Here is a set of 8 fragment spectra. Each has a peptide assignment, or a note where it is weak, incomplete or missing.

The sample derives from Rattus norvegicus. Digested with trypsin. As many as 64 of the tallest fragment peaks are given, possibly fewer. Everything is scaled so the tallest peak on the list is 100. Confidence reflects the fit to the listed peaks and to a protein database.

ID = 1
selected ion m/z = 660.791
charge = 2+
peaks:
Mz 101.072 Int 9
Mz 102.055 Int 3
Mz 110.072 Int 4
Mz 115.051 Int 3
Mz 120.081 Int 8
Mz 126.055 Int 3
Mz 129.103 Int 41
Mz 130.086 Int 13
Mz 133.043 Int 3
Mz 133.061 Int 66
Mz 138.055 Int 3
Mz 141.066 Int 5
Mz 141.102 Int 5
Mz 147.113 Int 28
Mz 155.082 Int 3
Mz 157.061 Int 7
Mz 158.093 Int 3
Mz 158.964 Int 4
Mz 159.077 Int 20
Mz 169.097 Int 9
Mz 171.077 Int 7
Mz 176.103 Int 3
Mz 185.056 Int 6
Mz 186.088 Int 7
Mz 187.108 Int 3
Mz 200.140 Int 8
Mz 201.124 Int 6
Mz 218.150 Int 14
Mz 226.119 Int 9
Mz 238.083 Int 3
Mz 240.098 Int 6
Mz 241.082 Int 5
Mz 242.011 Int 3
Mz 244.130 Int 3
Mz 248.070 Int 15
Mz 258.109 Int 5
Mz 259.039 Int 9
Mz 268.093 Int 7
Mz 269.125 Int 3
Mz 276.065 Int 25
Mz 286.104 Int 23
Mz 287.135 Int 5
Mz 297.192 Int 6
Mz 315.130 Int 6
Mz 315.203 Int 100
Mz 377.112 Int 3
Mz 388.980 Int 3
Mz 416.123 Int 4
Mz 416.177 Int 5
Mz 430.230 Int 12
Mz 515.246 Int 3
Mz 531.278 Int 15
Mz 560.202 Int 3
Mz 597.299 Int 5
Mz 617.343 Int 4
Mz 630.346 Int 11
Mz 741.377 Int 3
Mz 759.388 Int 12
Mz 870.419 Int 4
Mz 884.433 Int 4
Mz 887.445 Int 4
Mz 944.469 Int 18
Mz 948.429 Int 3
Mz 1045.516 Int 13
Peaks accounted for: y1 = 147.113; y2 = 218.150; y3 = 315.203; y4 = 430.230; y5 = 531.278; y6 = 630.346; y7 = 759.388; y8 = 887.445; y9 = 944.469; y10 = 1045.516; b2 = 276.065; b3 = 377.112; y1-H2O = 129.103; y1-NH3 = 130.086; y2-H2O = 200.140; y2-NH3 = 201.124; y3-H2O = 297.192; y7-H2O = 741.377; y8-NH3 = 870.419; b4-H2O = 416.123; a2 = 248.070; int. TG-H2O = 141.066; int. PA-CO = 141.102; int. GQ-CO = 158.093; int. TG = 159.077; int. PA = 169.097; int. GQ = 186.088; int. QE-H2O = 240.098; int. QE = 258.109; int. TGQ-H2O = 269.125; int. TGQ = 287.135; int. GQE = 315.130; int. TGQE = 416.177; imm. Q = 101.072; imm. E = 102.055; imm. C(cam) = 133.043
Plausible peptides:
  DC(+57.02)TGQEVTDPAK 0.99
Modifications: carbamidomethylation on C2
Observed mass: 1319.567 Da

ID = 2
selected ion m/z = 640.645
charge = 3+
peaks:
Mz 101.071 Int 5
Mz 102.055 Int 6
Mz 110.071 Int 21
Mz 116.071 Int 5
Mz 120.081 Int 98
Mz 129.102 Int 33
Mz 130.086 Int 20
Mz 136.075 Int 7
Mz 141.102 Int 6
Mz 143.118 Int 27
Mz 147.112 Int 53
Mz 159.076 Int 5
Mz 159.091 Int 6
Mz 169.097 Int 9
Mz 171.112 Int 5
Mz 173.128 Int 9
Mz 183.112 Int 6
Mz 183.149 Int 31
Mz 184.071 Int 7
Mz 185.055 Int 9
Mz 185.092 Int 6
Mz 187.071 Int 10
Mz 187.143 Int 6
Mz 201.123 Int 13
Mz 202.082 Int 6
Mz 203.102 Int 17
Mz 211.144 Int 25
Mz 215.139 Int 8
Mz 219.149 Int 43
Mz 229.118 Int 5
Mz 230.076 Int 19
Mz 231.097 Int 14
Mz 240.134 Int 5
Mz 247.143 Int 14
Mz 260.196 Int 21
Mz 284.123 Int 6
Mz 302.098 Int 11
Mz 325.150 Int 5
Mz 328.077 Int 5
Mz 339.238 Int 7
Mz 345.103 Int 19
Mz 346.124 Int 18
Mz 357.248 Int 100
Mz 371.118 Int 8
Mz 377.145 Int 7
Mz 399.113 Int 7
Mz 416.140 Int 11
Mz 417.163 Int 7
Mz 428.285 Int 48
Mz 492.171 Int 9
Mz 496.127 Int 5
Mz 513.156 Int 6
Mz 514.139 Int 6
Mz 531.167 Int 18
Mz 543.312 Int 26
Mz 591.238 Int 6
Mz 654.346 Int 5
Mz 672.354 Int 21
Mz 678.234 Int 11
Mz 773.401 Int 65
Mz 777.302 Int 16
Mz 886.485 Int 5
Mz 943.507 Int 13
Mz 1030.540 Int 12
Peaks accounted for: y1 = 147.112; y2 = 260.196; y3 = 357.248; y4 = 428.285; y5 = 543.312; y6 = 672.354; y7 = 773.401; y8 = 886.485; y9 = 943.507; y10 = 1030.540; b2 = 247.143; b5 = 591.238; b7 = 777.302; y1-H2O = 129.102; y1-NH3 = 130.086; y3-H2O = 339.238; y6-H2O = 654.346; a2 = 219.149; int. AP-CO = 141.102; int. GI-CO = 143.118; int. DA-CO = 159.076; int. AP = 169.097; int. GI = 171.112; int. LS-CO = 173.128; int. LS-H2O = 183.112; int. PL-CO = 183.149; int. DA = 187.071; int. IT-CO = 187.143; int. LS = 201.123; int. N(+0.98)N-CO = 202.082; int. TE-CO = 203.102; int. PL = 211.144; int. IT = 215.139; int. DL = 229.118; int. N(+0.98)N = 230.076; int. TE = 231.097; int. DAP = 284.123; int. DAD = 302.098; int. N(+0.98)ND = 345.103; int. TED = 346.124; int. FN(+0.98)N = 377.145; int. N(+0.98)NDA = 416.140; int. TEDA = 417.163; int. FN(+0.98)ND = 492.171; imm. E = 102.055; imm. F = 120.081
Plausible peptides:
  VFN(+0.98)NDADLSGITEDAPLK 0.50
  VFNN(+0.98)DADLSGITEDAPLK 0.45
The doubt is over which residue is modified.
Observed mass: 1918.913 Da

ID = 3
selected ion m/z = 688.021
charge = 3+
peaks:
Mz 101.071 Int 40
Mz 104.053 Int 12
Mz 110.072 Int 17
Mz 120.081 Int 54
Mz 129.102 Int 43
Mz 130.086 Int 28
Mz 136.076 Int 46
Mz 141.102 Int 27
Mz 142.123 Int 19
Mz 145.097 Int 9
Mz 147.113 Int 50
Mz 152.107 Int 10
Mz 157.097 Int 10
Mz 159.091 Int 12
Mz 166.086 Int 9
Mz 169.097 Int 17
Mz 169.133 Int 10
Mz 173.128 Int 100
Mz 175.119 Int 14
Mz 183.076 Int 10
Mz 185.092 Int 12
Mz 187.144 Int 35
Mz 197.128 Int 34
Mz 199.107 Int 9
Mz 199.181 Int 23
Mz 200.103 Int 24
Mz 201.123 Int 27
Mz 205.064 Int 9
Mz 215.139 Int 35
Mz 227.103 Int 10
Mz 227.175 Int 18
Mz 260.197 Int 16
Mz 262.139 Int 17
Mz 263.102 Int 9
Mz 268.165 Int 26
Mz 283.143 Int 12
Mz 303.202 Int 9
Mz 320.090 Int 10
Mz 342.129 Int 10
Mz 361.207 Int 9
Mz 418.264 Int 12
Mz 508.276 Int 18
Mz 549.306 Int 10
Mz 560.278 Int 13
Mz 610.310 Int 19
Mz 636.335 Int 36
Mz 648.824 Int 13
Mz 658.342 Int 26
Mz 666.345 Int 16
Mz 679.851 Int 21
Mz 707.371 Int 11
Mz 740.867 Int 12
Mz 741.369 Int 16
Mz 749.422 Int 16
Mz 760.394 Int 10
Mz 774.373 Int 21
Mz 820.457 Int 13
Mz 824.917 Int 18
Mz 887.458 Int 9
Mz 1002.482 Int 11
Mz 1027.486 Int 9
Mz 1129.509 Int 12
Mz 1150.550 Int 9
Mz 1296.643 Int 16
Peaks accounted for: y1 = 147.113; y2 = 260.197; y4 = 418.264; y5 = 549.306; y6 = 636.335; y7 = 749.422; y8 = 820.457; y12 = 1296.643; y12++ = 648.824; y14++ = 740.867; y16++ = 824.917; b2 = 215.139; b11 = 1129.509; y1-H2O = 129.102; y1-NH3 = 130.086; y4-NH3++ = 201.123; b2-H2O = 197.128; b3-H2O = 268.165; a2 = 187.144; imm. Q = 101.071; imm. M = 104.053; y14++ isotope = 741.369
Plausible peptides:
  LTAQPAPSPEDLALSMGTIK with a sodium ion in place of a proton (+21.982 Da); the site is not settled 0.90
Observed mass: 2061.041 Da

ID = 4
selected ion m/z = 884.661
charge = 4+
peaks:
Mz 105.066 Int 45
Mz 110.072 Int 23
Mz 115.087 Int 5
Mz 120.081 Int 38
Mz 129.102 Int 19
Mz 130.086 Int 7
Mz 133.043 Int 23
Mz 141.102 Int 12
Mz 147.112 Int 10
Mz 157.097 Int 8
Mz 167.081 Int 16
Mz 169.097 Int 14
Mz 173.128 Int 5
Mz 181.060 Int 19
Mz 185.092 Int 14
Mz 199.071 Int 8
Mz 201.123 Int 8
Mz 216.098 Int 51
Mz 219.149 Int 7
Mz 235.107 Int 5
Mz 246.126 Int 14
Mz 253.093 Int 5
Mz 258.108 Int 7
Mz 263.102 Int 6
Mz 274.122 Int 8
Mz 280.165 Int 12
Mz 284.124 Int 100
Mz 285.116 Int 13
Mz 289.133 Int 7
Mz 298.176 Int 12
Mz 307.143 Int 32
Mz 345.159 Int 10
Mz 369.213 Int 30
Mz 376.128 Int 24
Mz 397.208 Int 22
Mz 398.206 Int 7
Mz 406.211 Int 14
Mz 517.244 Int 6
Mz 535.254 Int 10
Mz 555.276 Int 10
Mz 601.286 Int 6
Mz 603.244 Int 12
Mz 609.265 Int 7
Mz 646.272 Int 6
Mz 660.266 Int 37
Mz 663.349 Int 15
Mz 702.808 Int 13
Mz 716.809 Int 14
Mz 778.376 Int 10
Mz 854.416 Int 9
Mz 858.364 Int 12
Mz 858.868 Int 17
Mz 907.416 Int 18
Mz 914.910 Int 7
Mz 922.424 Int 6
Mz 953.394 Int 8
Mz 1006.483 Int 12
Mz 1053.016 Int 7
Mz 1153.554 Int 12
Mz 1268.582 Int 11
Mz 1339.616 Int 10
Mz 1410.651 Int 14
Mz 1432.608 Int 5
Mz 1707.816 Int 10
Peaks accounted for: y1 = 147.112; y2 = 307.143; y3 = 406.211; y4 = 535.254; y5 = 663.349; y6 = 778.376; y7 = 907.416; y8 = 1006.483; y9 = 1153.554; y10 = 1268.582; y11 = 1339.616; y12 = 1410.651; y15 = 1707.816; y15++ = 854.416; b2 = 216.098; b3 = 376.128; b8 = 953.394; b10++ = 603.244; b11++ = 660.266; b12 = 1432.608; b12++ = 716.809; b15++ = 858.364; b16++ = 914.910; y1-H2O = 129.102; y1-NH3 = 130.086; y2-H2O = 289.133; y4-H2O = 517.244; b2-NH3 = 199.071; int. PA-CO = 141.102; int. PS-CO = 157.097; int. PS-H2O = 167.081; int. PA = 169.097; int. SI-CO = 173.128; int. PS = 185.092; int. SI = 201.123; int. DF-CO = 235.107; int. C(+57.02)L-CO = 246.126; int. HD = 253.093; int. AAD = 258.108; int. DF = 263.102; int. C(+57.02)L = 274.122; int. LPS-H2O = 280.165; int. PAD = 284.124; int. LPS = 298.176; int. C(+57.02)LA = 345.159; int. PSIA = 369.213; int. IPAD = 397.208; int. PSIAAD = 555.276; imm. H = 110.072; imm. F = 120.081; imm. C(cam) = 133.043; b15++ isotope = 858.868
Plausible peptides:
  SQC(+57.02)LAEIEHDNIPADLPSIAADFVEDKEVC(+57.02)K with a sodium ion in place of a proton (+21.982 Da) (unlocalised) 0.90
Observed mass: 3534.615 Da

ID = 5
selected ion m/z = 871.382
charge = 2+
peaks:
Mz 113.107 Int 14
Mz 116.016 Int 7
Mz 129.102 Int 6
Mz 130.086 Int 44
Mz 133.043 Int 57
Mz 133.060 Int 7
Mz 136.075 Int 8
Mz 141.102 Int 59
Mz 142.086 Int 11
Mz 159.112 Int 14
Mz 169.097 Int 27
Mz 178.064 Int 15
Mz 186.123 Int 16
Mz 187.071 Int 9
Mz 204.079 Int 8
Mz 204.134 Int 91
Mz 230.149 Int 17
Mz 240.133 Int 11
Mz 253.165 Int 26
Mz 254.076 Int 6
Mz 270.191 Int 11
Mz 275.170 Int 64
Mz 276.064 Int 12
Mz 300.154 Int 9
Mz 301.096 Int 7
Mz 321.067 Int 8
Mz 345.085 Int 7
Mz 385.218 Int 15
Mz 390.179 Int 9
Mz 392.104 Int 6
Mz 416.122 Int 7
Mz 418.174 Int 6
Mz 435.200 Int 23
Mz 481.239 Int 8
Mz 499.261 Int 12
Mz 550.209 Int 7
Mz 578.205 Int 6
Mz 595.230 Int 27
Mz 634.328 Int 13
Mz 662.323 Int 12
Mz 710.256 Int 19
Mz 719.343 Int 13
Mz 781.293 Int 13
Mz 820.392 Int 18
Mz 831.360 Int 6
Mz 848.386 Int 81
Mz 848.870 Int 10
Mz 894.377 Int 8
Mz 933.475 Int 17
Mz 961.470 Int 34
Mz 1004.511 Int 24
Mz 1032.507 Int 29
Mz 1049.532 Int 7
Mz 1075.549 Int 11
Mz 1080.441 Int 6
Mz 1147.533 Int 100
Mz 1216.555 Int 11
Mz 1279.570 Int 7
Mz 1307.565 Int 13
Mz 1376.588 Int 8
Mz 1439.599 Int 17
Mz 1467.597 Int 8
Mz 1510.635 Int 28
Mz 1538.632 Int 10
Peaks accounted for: no ion series assigned
Plausible peptides: unidentified
Observed mass: 1740.749 Da

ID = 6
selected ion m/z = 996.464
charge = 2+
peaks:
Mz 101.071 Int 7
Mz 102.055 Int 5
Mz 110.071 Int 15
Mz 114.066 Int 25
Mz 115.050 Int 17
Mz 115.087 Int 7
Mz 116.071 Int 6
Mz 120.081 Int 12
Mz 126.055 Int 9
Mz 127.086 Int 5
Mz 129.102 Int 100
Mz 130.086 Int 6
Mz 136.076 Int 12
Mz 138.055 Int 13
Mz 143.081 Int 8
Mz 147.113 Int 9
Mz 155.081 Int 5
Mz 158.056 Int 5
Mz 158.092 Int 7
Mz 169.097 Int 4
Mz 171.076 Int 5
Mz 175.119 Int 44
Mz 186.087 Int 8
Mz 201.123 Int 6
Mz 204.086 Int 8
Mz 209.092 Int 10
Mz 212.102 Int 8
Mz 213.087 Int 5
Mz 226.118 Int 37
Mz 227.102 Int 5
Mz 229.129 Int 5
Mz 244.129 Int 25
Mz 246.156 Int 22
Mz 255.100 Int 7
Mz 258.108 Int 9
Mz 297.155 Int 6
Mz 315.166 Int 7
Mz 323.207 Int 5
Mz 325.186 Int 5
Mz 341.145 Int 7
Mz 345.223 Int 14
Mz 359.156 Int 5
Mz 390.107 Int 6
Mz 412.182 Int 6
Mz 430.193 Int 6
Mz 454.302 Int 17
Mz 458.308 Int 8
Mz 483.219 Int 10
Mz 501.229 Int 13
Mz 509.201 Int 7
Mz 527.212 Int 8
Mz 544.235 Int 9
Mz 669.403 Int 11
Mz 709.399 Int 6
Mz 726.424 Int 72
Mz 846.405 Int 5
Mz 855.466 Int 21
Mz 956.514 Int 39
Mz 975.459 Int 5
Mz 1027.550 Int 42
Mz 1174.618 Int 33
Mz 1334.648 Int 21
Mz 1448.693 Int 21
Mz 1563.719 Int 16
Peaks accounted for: y1 = 175.119; y2 = 246.156; y3 = 345.223; y4 = 458.308; y6 = 669.403; y7 = 726.424; y8 = 855.466; y9 = 956.514; y10 = 1027.550; y11 = 1174.618; y12 = 1334.648; y13 = 1448.693; y14 = 1563.719; y15++ = 846.405; b1 = 115.050; b2 = 186.087; b5 = 544.235; y2-NH3 = 229.129; y7-NH3 = 709.399; b4-NH3 = 412.182; b5-NH3 = 527.212; a2 = 158.092; int. GP-CO = 127.086; int. GP = 155.081; int. PN = 212.102; int. DK = 244.129; int. ADK = 315.166; int. PNL = 325.186; int. DKD = 359.156; int. DNC(+57.02) = 390.107; int. ADKD = 430.193; imm. E = 102.055; imm. F = 120.081
Plausible peptides:
  (+43.01)-AADKDNC(+57.02)FATEGPNLVAR 0.80
  AADK(+43.01)DNC(+57.02)FATEGPNLVAR 0.10
The doubt is over which residue is modified.
Observed mass: 1990.913 Da

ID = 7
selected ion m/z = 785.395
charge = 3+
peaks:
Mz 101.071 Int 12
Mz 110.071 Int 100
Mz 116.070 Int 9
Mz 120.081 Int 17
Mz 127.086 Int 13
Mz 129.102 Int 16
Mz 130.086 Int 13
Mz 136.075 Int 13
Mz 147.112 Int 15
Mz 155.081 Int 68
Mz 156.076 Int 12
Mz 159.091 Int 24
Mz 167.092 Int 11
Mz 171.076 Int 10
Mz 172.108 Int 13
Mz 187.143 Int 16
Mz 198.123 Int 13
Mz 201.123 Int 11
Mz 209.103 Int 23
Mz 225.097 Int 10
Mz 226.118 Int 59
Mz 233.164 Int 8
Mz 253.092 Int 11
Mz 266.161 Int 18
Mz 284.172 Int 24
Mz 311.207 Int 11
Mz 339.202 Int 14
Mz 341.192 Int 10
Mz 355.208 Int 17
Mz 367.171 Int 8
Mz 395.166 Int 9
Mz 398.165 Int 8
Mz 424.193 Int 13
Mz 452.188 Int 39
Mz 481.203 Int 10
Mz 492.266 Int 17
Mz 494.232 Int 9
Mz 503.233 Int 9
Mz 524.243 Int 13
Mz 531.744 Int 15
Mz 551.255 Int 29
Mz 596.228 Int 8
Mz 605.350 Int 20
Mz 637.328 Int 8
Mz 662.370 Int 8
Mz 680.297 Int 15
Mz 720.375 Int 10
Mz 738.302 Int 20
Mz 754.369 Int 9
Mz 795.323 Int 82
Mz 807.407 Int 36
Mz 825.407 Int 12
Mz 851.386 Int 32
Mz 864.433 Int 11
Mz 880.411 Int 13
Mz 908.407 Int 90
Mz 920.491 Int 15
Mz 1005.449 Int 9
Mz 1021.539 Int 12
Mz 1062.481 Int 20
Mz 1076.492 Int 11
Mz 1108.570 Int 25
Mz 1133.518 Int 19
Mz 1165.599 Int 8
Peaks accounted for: y1 = 147.112; y2 = 284.172; y3 = 355.208; y4 = 492.266; y5 = 605.350; y6 = 720.375; y7 = 807.407; y8 = 920.491; y9 = 1021.539; y10 = 1108.570; b4 = 452.188; b5 = 551.255; b6 = 680.297; b7 = 795.323; b7++ = 398.165; b8 = 908.407; b9++ = 503.233; b10 = 1062.481; b10++ = 531.744; b11 = 1133.518; y1-H2O = 129.102; y1-NH3 = 130.086; y2-H2O = 266.161; b9-H2O++ = 494.232; a1 = 101.071; a2 = 172.108; a4 = 424.193; a8 = 880.411; int. PG-CO = 127.086; int. PG = 155.081; int. LS = 201.123; int. HA = 209.103; int. DH-CO = 225.097; int. PGA = 226.118; int. DH = 253.092; int. LPGA = 339.202; int. DHVE = 481.203; imm. H = 110.071
Plausible peptides:
  (+57.02)-AADHVEDLPGALSTLSDLHAHK 0.35
  AADH(+57.02)VEDLPGALSTLSDLHAHK 0.30
  AAD(+57.02)HVEDLPGALSTLSDLHAHK 0.05
  anything else 0.30
The doubt is over which residue is modified.
Observed mass: 2353.163 Da

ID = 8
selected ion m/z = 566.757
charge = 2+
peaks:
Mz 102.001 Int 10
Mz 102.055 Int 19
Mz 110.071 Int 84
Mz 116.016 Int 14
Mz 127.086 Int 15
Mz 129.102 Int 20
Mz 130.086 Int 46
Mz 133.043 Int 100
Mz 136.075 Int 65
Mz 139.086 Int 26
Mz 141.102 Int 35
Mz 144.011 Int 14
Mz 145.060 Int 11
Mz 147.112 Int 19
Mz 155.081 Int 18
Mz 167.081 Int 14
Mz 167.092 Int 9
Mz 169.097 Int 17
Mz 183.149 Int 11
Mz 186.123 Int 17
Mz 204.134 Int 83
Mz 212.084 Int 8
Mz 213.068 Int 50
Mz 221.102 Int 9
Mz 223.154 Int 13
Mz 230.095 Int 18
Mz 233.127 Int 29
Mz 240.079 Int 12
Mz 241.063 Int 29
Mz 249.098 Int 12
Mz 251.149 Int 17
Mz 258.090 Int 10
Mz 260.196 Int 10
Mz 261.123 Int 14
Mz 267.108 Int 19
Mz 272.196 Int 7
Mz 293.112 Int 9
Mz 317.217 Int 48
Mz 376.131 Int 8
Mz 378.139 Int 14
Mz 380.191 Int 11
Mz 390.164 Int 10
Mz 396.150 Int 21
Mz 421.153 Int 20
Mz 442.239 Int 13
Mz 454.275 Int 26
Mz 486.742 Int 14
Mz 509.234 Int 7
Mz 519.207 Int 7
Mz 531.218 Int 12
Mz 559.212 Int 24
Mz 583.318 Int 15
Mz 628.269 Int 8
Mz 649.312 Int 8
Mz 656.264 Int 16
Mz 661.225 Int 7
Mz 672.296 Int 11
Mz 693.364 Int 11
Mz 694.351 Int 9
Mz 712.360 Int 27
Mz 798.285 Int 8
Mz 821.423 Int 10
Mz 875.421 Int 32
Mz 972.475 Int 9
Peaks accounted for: y1 = 147.112; y2 = 260.196; y3 = 454.275; y4 = 583.318; y5 = 712.360; y6 = 875.421; y7 = 972.475; y7++ = 486.742; b2 = 258.090; b3 = 421.153; y1-H2O = 129.102; y1-NH3 = 130.086; y5-H2O = 694.351; b2-H2O = 240.079; b5-H2O = 661.225; a1 = 133.043; a2 = 230.095; int. PYE = 390.164; int. PYEE = 519.207; imm. E = 102.055; imm. H = 110.071; imm. Y = 136.075
Plausible peptides:
  C(+57.02)PYEEH(+57.02)IK 0.55
  C(+57.02)PYEEHIK(+57.02) 0.05
  anything else 0.40
The doubt is over which residue is modified.
Observed mass: 1131.499 Da